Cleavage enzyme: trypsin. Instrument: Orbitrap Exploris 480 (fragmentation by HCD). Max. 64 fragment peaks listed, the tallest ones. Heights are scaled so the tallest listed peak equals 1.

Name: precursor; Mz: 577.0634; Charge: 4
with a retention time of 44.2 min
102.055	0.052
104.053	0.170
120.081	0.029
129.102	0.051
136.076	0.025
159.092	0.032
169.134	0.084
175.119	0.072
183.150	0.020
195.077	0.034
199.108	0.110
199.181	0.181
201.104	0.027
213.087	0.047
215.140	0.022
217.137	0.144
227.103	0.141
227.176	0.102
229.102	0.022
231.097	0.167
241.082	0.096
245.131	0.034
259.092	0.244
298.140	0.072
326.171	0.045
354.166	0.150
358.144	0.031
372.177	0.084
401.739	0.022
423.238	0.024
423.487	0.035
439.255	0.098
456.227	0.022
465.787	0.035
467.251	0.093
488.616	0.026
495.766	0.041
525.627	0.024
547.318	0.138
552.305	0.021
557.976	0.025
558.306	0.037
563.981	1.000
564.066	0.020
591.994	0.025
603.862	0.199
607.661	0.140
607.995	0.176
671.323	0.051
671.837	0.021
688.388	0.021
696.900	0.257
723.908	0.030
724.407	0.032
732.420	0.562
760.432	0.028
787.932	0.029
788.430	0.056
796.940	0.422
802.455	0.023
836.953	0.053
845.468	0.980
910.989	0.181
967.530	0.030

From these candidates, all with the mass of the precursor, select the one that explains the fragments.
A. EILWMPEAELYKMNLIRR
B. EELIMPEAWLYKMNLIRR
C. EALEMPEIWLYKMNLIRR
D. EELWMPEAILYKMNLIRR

The answer is B.

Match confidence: very high
Ions assigned: 102.06 = a(1); 104.05 = immonium M; 136.08 = immonium Y; 159.09 = immonium W; 175.12 = y(1); 199.11 = internal PE-CO; 199.18 = internal LI-CO; 201.10 = internal MP-CO; 217.14 = internal IM-CO; 227.10 = internal PE; 227.18 = internal LI; 229.10 = internal MP; 231.10 = a(2); 241.08 = b(2)-H2O; 245.13 = internal IM; 259.09 = b(2); 298.14 = internal PEA; 354.17 = b(3)-H2O; 358.14 = internal MPE; 372.18 = b(3); 401.74 = y(6)²⁺; 465.79 = y(7)²⁺; 467.25 = b(4)-H2O; 488.62 = y(11)³⁺; 547.32 = y(8)²⁺; 563.98 = y(13)³⁺; 603.86 = y(9)²⁺; 607.66 = y(14)³⁺; 608.00 = y(14)³⁺ 13C; 688.39 = y(10)-NH3²⁺; 696.90 = y(10)²⁺; 723.91 = y(11)-NH3²⁺; 724.41 = y(11)-NH3²⁺ 13C; 732.42 = y(11)²⁺; 787.93 = y(12)-H2O²⁺; 788.43 = y(12)-NH3²⁺; 796.94 = y(12)²⁺; 836.95 = y(13)-NH3²⁺; 845.47 = y(13)²⁺; 910.99 = y(14)²⁺; 967.53 = y(15)²⁺